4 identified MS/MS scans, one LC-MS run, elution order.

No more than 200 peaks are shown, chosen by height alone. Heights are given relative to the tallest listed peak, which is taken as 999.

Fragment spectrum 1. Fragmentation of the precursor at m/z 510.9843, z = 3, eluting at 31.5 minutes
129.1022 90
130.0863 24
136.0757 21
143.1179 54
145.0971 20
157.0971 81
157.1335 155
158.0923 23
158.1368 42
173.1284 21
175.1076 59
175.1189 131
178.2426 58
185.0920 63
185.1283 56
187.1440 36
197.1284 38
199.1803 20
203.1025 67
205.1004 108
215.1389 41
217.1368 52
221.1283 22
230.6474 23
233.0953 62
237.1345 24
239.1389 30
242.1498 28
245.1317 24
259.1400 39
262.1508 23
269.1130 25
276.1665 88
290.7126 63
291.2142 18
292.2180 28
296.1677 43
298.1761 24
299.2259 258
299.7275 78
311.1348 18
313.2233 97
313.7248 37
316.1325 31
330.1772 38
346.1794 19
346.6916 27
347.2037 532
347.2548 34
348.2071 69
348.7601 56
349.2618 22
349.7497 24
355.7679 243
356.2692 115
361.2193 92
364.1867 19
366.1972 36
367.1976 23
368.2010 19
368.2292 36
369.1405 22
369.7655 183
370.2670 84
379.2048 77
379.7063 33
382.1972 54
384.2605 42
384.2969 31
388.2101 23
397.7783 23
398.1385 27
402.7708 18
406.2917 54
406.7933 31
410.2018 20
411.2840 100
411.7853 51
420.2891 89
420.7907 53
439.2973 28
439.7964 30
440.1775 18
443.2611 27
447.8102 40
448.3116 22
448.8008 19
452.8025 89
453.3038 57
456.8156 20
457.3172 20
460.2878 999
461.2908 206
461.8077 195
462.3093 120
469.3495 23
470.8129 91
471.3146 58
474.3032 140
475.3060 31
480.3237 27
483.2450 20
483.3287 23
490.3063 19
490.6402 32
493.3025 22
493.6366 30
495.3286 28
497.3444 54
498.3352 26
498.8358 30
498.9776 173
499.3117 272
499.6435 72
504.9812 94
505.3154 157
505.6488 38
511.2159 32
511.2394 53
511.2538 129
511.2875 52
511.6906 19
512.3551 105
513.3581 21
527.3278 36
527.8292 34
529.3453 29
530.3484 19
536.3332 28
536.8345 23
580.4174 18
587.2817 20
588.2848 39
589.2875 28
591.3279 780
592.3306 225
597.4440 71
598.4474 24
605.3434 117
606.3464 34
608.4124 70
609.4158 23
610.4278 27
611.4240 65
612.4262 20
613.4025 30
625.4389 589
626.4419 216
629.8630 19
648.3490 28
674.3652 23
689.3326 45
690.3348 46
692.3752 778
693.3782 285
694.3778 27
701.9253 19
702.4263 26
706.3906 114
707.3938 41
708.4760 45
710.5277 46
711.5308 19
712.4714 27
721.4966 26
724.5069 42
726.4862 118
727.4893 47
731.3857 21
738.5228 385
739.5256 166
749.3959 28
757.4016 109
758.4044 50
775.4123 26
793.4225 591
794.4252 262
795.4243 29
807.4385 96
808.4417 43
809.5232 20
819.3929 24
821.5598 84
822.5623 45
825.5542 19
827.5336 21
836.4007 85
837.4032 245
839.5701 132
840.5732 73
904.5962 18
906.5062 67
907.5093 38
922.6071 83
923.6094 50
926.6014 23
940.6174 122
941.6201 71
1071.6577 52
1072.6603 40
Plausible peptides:
1. KLKGAILTTMLVSR - 90%
Calculated mass: 1529.9327 Da
Assigned peaks: y1-NH3 158.0923; y1 175.1189; y2 262.1508; y3 361.2193; y4 474.3032; y4 isotope 475.3060; b5-H2O 480.3237; b5 498.3352; precursor-H2O+++ 504.9812; precursor-H2O+++ isotope 505.3154; precursor-H2O+++ 2nd isotope 505.6488; y5 605.3434; y5 isotope 606.3464; b6 611.4240; b6 isotope 612.4262; y13++ 701.9253; y13++ isotope 702.4263; y6 706.3906; y6 isotope 707.3938; b7 724.5069; y7 807.4385; y7 isotope 808.4417; b8 825.5542; b9 926.6014

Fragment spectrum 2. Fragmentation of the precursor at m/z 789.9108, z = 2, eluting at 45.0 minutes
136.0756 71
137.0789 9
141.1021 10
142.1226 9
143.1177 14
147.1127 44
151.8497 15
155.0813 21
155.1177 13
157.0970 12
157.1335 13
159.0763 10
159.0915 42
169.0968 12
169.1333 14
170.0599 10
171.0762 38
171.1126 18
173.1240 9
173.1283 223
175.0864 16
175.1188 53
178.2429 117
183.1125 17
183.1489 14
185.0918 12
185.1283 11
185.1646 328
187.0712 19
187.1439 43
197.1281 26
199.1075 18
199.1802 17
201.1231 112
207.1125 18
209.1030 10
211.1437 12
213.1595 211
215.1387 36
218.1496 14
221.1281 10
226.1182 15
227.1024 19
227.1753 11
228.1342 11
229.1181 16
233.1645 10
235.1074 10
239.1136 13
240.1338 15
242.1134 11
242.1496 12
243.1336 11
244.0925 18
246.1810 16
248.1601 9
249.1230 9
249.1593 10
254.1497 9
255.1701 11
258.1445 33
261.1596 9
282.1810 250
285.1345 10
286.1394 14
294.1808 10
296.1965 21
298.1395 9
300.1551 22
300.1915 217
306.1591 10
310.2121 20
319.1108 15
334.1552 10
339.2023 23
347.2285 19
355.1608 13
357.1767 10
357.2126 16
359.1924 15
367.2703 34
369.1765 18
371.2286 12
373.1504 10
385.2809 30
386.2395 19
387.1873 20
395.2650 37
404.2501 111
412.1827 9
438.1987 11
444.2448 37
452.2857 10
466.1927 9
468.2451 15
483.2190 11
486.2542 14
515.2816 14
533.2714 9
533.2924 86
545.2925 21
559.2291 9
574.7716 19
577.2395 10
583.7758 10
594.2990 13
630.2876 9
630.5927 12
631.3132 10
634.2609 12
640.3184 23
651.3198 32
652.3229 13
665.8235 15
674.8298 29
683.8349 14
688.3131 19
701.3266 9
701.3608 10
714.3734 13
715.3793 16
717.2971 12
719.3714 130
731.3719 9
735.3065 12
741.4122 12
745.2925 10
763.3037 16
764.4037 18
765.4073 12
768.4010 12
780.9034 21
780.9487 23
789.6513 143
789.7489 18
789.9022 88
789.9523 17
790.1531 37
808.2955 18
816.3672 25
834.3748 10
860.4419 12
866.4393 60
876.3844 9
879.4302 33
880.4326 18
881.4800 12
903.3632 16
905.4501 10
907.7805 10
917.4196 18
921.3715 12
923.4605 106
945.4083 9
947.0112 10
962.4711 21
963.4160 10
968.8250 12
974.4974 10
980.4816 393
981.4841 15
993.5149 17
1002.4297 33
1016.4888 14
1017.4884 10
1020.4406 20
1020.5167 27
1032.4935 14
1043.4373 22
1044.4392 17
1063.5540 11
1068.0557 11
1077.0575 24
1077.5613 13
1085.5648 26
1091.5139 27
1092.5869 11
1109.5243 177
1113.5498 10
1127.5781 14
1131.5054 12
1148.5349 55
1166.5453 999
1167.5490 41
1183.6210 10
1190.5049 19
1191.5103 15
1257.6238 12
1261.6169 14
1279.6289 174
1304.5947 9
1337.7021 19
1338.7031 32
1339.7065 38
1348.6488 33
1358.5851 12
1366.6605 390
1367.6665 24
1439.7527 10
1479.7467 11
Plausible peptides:
1. VLSIGEGGFWEGTVK - 99%
Calculated mass: 1577.8090 Da
Assigned peaks: internal IG-CO 143.1177; y1 147.1127; internal GT 159.0763; W immonium 159.0915; internal IG 171.1126; internal LS-CO 173.1283; internal LS-H2O 183.1125; a2 185.1646; internal GE 187.0712; internal LS 201.1231; b2 213.1595; internal SIG-H2O 240.1338; internal GEG 244.0925; y2 246.1810; internal SIG 258.1445; b3-H2O 282.1810; internal IGE 300.1551; b3 300.1915; internal FW-CO 306.1591; internal FW 334.1552; y3 347.2285; internal IGEG 357.1767; internal LSIG 371.2286; internal WEG 373.1504; y4-H2O 386.2395; internal SIGE 387.1873; b4-H2O 395.2650; y4 404.2501; b5-H2O 452.2857; y5-H2O 515.2816; y5 533.2924; y11-H2O++ 574.7716; y11++ 583.7758; y12-H2O++ 631.3132; y12++ 640.3184; y13-H2O++ 674.8298; y13++ 683.8349; y6-H2O 701.3608; y6 719.3714; y14-H2O++ 731.3719; precursor-H2O++ 780.9034; b9 860.4419; y7 866.4393; y8-H2O 905.4501; y8 923.4605; y9-H2O 962.4711; y9 980.4816; y9 isotope 981.4841; y10-H2O 1091.5139; y10 1109.5243; y11-H2O 1148.5349; y11 1166.5453; y11 isotope 1167.5490; y12-H2O 1261.6169; y12 1279.6289; y13-H2O 1348.6488; y13 1366.6605; y13 isotope 1367.6665; y14 1479.7467

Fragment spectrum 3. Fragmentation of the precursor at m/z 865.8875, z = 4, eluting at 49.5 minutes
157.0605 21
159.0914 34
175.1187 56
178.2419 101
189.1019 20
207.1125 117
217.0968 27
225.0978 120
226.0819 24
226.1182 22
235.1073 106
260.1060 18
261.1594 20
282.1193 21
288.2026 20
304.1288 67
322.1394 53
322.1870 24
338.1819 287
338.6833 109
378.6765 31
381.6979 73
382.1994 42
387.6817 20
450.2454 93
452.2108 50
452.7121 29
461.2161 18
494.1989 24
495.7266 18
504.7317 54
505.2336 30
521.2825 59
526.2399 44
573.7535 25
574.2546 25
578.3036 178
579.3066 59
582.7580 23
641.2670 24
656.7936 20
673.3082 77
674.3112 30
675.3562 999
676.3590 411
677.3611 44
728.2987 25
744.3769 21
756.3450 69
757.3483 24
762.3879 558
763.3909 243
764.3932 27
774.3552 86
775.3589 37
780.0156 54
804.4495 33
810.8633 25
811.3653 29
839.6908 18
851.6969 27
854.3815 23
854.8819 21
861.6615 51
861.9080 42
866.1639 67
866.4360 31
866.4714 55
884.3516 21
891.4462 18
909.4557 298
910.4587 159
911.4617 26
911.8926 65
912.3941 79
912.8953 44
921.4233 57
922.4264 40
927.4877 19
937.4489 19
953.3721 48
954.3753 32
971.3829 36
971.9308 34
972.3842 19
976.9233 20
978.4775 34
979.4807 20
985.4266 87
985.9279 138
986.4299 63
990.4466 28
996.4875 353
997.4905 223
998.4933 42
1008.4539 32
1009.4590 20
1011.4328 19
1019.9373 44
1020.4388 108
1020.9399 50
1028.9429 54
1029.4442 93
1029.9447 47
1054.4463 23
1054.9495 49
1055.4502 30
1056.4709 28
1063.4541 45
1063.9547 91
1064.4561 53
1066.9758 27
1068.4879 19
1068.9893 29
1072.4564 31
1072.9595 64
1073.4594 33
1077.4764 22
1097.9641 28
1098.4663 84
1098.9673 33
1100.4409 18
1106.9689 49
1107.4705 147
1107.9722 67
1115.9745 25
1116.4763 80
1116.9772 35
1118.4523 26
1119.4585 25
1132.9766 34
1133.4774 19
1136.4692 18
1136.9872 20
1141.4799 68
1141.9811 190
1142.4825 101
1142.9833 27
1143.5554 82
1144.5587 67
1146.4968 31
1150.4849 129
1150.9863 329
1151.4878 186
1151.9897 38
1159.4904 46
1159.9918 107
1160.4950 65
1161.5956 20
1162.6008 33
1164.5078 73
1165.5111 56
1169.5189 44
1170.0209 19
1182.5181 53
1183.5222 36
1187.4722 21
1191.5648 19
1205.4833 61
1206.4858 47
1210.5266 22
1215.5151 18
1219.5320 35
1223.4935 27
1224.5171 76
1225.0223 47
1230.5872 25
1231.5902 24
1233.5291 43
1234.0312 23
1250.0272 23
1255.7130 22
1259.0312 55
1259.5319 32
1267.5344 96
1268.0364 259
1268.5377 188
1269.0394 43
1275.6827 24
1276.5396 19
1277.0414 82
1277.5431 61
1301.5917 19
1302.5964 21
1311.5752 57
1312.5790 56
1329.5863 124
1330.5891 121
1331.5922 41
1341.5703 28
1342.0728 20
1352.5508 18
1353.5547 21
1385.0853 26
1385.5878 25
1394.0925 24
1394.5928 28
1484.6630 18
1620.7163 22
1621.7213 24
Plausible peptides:
1. HSGPFFTFSSSFPGHSDFSSSSFSFSPGAGAFR - 99%
Calculated mass: 3459.5221 Da
Assigned peaks: y1 175.1187; internal FS-CO 207.1125; internal FS-H2O 217.0968; b2 225.0978; internal PGA 226.1182; internal FS 235.1073; b3 282.1193; internal FSS-H2O 304.1288; internal FSS 322.1394; y2 322.1870; y7++ 338.1819; y7++ isotope 338.6833; b7-H2O++ 378.6765; y8++ 381.6979; y8++ isotope 382.1994; b7++ 387.6817; y4 450.2454; b8-H2O++ 452.2108; b8-H2O++ isotope 452.7121; b8++ 461.2161; internal PGHSD 494.1989; b9-H2O++ 495.7266; b9++ 504.7317; b9++ isotope 505.2336; y5 521.2825; b5 526.2399; y6 578.3036; y6 isotope 579.3066; b11-H2O++ 582.7580; internal PGHSDF 641.2670; b6 673.3082; b6 isotope 674.3112; y7 675.3562; y7 isotope 676.3590; y7 2nd isotope 677.3611; y8-H2O 744.3769; b7-H2O 756.3450; b7-H2O isotope 757.3483; y8 762.3879; y8 isotope 763.3909; y8 2nd isotope 764.3932; b7 774.3552; b7 isotope 775.3589; b15++ 810.8633; y16-NH3++ 811.3653; b16++ 854.3815; b16++ isotope 854.8819; y9-H2O 891.4462; y9 909.4557; y9 isotope 910.4587; y9 2nd isotope 911.4617; b17++ 911.8926; b17++ isotope 912.3941; b17++ 2nd isotope 912.8953; b8 921.4233; b8 isotope 922.4264; y10-H2O 978.4775; y10-H2O isotope 979.4807; b18++ 985.4266; b18++ isotope 985.9279; b18++ 2nd isotope 986.4299; b9-H2O 990.4466; y10 996.4875; y10 isotope 997.4905; y10 2nd isotope 998.4933; b9 1008.4539; b9 isotope 1009.4590; b19-H2O++ 1019.9373; b19++ 1028.9429; b19++ isotope 1029.4442; b19++ 2nd isotope 1029.9447; b20-H2O++ 1063.4541; b20-H2O++ isotope 1063.9547; b20-H2O++ 2nd isotope 1064.4561; b20++ 1072.4564; b20++ isotope 1072.9595; b20++ 2nd isotope 1073.4594; b10-H2O 1077.4764; b21-H2O++ 1106.9689; b21++ 1115.9745; y11 1143.5554; y11 isotope 1144.5587; b22-H2O++ 1150.4849; b22-H2O++ isotope 1150.9863; b22-H2O++ 2nd isotope 1151.4878; b22-H2O++ 3rd isotope 1151.9897; b22++ 1159.4904; b22++ isotope 1159.9918; b22++ 2nd isotope 1160.4950; b11-H2O 1164.5078; b11-H2O isotope 1165.5111; b11 1182.5181; b11 isotope 1183.5222; y12 1230.5872; y12 isotope 1231.5902; b24-H2O++ 1267.5344; b24-H2O++ isotope 1268.0364; b24-H2O++ 2nd isotope 1268.5377; b24-H2O++ 3rd isotope 1269.0394; b24++ 1276.5396; a12 1301.5917; a12 isotope 1302.5964; b12-H2O 1311.5752; b12-H2O isotope 1312.5790; b12 1329.5863; b12 isotope 1330.5891; b12 2nd isotope 1331.5922; b15 1620.7163; y16-NH3 1621.7213

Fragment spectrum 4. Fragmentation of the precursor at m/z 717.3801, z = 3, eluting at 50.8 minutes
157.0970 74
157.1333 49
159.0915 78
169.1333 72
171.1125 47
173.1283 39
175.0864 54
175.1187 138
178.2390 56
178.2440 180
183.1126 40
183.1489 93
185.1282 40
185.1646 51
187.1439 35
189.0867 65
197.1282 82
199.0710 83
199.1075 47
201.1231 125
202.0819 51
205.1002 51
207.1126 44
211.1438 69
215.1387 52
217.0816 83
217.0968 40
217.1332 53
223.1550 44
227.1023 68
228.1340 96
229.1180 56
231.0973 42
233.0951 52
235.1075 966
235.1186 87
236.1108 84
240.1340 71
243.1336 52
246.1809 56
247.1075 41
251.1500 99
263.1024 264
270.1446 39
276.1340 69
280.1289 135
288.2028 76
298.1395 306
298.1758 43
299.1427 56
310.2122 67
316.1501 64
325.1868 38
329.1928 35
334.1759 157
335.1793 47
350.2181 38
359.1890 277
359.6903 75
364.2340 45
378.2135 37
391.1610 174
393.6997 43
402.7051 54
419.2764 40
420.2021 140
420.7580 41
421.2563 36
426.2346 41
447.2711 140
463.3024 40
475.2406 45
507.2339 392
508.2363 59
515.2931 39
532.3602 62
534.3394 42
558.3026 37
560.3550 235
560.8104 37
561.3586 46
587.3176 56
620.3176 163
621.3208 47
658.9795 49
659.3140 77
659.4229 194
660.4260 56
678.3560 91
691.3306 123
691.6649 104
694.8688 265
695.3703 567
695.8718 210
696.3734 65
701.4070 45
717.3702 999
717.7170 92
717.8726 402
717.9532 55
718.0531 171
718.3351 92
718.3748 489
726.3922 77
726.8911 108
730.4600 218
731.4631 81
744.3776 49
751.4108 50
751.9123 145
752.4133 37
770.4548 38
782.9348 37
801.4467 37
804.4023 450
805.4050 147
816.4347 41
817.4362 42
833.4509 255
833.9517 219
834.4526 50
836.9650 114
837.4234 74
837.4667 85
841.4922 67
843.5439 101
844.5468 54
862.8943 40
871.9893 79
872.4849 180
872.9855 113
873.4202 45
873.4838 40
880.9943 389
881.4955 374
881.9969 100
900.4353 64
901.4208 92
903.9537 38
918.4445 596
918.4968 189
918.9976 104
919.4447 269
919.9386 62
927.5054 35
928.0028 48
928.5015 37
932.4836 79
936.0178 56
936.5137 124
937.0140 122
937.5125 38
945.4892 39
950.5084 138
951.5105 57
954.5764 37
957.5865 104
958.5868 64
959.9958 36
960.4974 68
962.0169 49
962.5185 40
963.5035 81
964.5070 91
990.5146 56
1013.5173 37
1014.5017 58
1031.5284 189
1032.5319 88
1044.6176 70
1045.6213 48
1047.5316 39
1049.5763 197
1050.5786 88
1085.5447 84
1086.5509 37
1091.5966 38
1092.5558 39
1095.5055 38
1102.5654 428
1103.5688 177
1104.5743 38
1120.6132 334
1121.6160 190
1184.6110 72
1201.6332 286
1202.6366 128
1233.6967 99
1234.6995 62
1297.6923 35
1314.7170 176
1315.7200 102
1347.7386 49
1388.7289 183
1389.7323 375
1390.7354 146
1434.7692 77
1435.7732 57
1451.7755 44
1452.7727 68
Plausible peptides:
1. DTVYAVIPAEKFDLIWNR - 90%
Calculated mass: 2149.1208 Da
Assigned peaks: W immonium 159.0915; y1 175.1187; a2 189.0867; b2-H2O 199.0710; b2 217.0816; b3-H2O 298.1395; b3-H2O isotope 299.1427; b3 316.1501; y3 475.2406; y11++ 694.8688; y5 701.4070; y12++ 751.4108; y6 816.4347; y6 isotope 817.4362; y7-H2O 945.4892; y7 963.5035; y7 isotope 964.5070; y8 1091.5966; y11 1388.7289

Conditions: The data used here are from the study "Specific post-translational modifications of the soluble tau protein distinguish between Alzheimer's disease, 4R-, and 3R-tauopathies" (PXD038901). Origin (species): Homo sapiens. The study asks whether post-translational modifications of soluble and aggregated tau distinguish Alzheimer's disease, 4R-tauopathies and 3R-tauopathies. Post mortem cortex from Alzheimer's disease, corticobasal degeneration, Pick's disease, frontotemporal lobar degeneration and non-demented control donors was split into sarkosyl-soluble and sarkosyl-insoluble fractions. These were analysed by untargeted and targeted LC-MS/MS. The sample: material: post mortem brain cortex. Protease for the digest: trypsin. The spectra come from Orbitrap Fusion Lumos, and fragmentation was by HCD.